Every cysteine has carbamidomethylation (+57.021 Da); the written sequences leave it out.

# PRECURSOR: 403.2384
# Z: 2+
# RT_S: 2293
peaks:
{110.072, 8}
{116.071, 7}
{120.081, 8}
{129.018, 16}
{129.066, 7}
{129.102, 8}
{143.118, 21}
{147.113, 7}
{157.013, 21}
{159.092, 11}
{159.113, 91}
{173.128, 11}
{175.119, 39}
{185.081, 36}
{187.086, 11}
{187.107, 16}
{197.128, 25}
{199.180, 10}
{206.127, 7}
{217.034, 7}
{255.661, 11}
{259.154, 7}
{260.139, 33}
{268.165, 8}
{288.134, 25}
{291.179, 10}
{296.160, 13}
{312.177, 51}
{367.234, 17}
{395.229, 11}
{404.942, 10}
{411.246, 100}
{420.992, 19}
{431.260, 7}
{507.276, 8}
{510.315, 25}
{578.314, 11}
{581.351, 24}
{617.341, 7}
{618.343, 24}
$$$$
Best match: [-17.0265]-QLAVVHR [near certain, 99%]
Chemical formula: C36H60N12O9 | Calculated monoisotopic mass: 804.4606 Da | Error: +2.0 ppm | Explained intensity: 43% | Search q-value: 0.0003 | Protein match: Ribosomal protein L15 (A0A0F7SEZ5) | Protein positions: 32-38 | Residues whose order the peaks leave open: Q1-L2
Peak annotations: 110.07 [Imm-H] | 175.12 [y1] | 197.13 [a2] | 255.66 [y4^2+] | 268.17 [a3] | 291.18 [y5^2+] | 296.16 [b3] | 312.18 [y2] | 367.23 [a4] | 395.23 [b4] | 411.25 [y3] | 510.32 [y4] | 581.35 [y5]

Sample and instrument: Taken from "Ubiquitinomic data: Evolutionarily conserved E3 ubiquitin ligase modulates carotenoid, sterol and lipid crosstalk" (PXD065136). organism=Phaffia rhodozyma. Experimental condition: strain: CBS 6938; material: cells; time: 12 h culture; extract: K-ε-GG ubiquitin remnant peptide enrichment. For digestion, trypsin was used. The mass spectrometer used was Q Exactive HF-X, with HCD as the fragmentation method.